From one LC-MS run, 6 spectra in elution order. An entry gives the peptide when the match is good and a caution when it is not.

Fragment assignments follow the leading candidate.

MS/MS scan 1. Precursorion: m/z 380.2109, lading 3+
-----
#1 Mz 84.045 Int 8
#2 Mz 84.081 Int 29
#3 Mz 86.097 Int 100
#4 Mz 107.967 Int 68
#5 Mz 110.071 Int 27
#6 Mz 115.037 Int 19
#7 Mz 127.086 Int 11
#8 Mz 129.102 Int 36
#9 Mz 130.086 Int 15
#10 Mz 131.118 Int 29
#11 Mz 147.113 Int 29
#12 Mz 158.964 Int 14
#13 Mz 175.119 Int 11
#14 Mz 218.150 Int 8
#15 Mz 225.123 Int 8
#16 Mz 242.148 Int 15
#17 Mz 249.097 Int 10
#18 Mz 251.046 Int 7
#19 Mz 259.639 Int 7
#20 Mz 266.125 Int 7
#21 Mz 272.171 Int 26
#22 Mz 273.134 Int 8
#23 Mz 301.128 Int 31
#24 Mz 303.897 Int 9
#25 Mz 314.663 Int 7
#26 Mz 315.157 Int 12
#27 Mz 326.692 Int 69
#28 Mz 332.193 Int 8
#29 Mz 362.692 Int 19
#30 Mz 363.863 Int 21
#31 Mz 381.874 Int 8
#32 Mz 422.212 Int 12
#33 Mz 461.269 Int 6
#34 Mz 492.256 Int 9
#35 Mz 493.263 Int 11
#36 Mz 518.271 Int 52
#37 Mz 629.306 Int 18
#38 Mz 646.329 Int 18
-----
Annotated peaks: nothing assigned
Candidates: no confident match

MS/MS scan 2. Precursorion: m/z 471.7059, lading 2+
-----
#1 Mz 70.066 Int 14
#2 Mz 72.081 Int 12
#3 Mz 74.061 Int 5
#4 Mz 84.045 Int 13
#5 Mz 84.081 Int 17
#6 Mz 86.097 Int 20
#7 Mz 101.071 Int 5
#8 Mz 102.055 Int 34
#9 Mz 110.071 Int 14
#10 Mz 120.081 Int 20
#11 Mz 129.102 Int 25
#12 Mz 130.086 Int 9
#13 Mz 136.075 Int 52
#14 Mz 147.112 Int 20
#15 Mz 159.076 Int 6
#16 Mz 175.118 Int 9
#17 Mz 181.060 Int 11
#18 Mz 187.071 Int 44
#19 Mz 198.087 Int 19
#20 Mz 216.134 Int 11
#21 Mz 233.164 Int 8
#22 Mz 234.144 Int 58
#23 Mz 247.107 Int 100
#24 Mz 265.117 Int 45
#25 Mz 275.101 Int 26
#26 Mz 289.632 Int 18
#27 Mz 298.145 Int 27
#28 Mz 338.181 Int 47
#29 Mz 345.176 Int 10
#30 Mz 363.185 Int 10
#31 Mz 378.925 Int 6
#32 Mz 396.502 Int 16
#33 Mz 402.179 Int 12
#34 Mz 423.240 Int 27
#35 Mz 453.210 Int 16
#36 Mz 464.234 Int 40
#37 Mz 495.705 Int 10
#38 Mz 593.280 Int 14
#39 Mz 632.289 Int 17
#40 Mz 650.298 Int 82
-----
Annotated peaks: 147.112 = y1, 234.144 = y2, 363.185 = y3, 464.234 = y4, 593.280 = y5, 650.298 = y6, 129.102 = y1-H2O, 130.086 = y1-NH3, 216.134 = y2-H2O, 345.176 = y3-H2O, 632.289 = y6-H2O, 275.101 = b2-H2O, 102.055 = a1, 265.117 = a2, 159.076 = internal GE-CO, 187.071 = internal GE, 74.061 = T immonium, 84.045 = E-H2O immonium, 84.081 = K-NH3 immonium, 136.075 = Y immonium
Candidates:
#1 EYGETESK (prob. 0.99)
Mass error: -0.6 ppm; Residues whose order the peaks leave open: E1-Y2

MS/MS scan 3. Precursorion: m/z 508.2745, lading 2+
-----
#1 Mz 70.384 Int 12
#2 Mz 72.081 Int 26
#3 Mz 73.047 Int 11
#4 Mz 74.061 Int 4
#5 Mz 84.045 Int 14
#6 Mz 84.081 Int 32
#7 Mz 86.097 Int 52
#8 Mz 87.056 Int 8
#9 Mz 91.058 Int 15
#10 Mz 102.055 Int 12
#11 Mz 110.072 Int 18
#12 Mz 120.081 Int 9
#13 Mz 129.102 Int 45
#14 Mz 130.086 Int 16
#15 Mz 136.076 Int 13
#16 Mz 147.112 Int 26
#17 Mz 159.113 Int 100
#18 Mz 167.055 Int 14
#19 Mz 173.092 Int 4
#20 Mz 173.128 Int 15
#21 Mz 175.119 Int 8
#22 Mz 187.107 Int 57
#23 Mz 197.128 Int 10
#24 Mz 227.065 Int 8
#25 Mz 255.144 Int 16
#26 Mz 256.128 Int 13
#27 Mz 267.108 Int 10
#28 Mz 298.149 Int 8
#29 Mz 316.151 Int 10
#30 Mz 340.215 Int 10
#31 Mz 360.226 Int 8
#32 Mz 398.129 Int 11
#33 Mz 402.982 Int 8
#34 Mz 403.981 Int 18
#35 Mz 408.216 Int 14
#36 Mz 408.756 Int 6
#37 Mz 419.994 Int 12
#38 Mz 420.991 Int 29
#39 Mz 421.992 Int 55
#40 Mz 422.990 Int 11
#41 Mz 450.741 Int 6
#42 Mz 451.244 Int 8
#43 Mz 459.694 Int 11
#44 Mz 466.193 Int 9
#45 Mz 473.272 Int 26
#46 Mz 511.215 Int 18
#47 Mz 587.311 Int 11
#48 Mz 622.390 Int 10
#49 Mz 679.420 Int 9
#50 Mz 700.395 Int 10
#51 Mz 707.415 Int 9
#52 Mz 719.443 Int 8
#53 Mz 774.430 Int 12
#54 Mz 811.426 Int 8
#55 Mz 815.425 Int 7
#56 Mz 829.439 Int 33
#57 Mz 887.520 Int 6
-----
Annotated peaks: 147.112 = y1, 473.272 = y4, 587.311 = y5, 700.395 = y6, 829.439 = y7, 187.107 = b2, 316.151 = b3, 129.102 = y1-H2O, 130.086 = y1-NH3, 811.426 = y7-H2O, 159.113 = a2, 72.081 = V immonium, 74.061 = T immonium, 84.045 = E-H2O immonium, 84.081 = K-NH3 immonium, 86.097 = L/I immonium, 87.056 = N immonium, 102.055 = E immonium
Candidates:
#1 SVELNPTQK (prob. 0.99)
Mass error: -0.1 ppm; Residues whose order the peaks leave open: S1-V2, P6-Q8

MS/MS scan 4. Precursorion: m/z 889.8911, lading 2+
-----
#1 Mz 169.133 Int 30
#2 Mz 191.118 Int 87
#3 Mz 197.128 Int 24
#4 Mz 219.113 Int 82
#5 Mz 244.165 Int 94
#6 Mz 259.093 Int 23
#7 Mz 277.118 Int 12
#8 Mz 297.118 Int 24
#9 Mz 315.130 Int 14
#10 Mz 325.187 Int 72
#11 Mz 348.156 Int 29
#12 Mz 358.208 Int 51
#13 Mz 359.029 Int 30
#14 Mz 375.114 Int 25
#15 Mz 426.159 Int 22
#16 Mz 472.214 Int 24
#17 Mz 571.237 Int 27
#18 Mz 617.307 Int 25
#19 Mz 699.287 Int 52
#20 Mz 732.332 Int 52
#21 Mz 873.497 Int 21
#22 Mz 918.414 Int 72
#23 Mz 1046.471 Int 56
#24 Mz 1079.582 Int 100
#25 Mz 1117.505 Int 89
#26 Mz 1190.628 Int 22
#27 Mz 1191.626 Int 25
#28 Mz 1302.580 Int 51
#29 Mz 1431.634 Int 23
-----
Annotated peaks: 244.165 = y2, 358.208 = y3, 617.307 = y5, 732.332 = y6, 918.414 = y7, 1046.471 = y8, 1117.505 = y9, 1302.580 = y11, 1431.634 = y12, 219.113 = b2, 348.156 = b3, 191.118 = a2, 259.093 = internal EE, 277.118 = internal FE, 297.118 = internal EGQ-H2O, 315.130 = internal EGQ
Candidates:
#1 AFEEGQAQWDC[Carbamidomethyl]VNPK (prob. 0.99)
Mass error: -3.0 ppm; Residues whose order the peaks leave open: A1-F2, G5-Q6, C11-V12, P14-K15

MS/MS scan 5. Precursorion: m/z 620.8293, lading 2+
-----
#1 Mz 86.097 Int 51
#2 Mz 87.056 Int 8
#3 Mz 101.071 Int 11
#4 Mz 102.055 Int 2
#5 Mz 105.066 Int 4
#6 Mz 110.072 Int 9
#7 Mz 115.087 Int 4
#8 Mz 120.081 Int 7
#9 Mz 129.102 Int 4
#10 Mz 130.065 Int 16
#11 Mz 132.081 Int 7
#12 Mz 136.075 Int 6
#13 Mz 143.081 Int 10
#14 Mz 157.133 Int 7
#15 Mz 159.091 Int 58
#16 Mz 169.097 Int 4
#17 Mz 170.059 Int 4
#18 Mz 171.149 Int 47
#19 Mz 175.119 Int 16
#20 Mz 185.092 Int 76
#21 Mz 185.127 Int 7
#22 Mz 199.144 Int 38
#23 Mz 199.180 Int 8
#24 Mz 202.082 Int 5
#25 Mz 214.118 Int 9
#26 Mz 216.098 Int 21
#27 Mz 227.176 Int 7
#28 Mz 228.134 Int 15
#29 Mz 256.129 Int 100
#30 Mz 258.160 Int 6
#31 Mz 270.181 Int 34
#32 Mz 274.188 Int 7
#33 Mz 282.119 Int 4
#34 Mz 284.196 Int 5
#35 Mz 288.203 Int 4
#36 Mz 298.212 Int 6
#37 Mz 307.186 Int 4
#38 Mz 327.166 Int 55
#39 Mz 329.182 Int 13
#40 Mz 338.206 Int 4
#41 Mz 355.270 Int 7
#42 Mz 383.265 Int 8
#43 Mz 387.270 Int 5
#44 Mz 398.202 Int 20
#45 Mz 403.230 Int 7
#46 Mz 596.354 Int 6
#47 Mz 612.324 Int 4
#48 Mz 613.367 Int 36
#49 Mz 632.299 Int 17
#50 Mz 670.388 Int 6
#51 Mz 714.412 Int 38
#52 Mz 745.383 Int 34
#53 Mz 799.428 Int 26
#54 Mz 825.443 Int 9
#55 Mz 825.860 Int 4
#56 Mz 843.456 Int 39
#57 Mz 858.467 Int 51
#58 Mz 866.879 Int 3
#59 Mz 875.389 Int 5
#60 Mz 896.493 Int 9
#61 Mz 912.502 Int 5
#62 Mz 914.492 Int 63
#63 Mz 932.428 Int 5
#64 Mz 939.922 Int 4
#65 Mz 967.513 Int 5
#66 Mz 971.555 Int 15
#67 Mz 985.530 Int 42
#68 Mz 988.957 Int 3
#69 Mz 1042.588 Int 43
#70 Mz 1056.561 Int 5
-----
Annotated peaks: 175.119 = y1, 288.203 = y2, 387.270 = y3, 613.367 = y5, 714.412 = y6, 843.456 = y7, 914.492 = y8, 985.530 = y9, 1056.561 = y10, 185.092 = b2, 256.129 = b3, 327.166 = b4, 398.202 = b5, 825.443 = y7-H2O, 967.513 = y9-H2O, 228.134 = a3, 115.087 = internal AA-CO, 143.081 = internal AA, 214.118 = internal AAA, 86.097 = L/I immonium, 102.055 = E immonium
Candidates:
#1 [Acetyl]-AAAAAETPEVLR (prob. 0.99)
Mass error: -1.5 ppm; Residues whose order the peaks leave open: A1-A2, P8-E9

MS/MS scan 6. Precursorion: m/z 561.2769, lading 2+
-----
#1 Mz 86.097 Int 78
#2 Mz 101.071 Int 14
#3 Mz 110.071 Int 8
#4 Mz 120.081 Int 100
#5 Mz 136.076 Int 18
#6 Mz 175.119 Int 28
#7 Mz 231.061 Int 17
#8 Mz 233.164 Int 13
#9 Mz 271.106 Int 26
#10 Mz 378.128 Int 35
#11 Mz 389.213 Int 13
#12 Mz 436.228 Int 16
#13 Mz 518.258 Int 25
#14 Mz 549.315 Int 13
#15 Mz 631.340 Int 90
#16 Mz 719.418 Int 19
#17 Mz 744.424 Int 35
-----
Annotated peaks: 175.119 = y1, 389.213 = y3, 518.258 = y4, 631.340 = y5, 744.424 = y6, 231.061 = b2, 378.128 = b3, 86.097 = L/I immonium, 120.081 = F immonium
Candidates:
#1 DDFILEVDR (prob. 0.99)
Mass error: -0.7 ppm; Residues whose order the peaks leave open: V7-D8

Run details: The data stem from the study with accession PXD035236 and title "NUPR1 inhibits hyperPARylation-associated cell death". The sample was taken from Homo sapiens. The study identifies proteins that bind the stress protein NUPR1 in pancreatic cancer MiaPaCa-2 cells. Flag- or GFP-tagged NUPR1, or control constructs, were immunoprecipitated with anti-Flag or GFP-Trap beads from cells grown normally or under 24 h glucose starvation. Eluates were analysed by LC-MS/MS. Experimental condition: strain: MiaPaCa-2; material: cell lysate immunoprecipitate; genotype: GFP-NUPR1 overexpression; treatment: control (complete DMEM); time: 24 h; extract: anti-GFP immunoprecipitation (GFP-Trap). Proteins were digested with trypsin. Tandem mass spectra were obtained on Q Exactive Plus by means of HCD fragmentation.